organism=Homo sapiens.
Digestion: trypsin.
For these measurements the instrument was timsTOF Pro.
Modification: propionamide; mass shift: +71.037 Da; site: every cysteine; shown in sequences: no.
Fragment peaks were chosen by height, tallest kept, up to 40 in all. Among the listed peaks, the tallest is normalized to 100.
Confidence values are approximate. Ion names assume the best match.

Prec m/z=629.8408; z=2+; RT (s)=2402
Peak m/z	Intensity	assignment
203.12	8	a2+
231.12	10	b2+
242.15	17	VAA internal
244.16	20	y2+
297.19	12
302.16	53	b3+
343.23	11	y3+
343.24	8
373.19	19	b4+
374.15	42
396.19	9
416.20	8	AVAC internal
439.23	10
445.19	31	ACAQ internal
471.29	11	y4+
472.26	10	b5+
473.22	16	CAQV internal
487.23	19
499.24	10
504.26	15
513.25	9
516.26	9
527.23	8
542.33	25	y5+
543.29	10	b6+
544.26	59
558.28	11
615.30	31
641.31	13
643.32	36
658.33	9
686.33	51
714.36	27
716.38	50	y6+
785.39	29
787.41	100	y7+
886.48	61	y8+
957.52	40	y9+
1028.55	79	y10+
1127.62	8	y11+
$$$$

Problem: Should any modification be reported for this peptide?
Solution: No, none.

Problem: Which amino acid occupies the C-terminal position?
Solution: K (lysine).

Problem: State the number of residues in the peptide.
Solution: 12 residues in total.

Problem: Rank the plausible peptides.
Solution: MVAAVACAQVPK, 0.99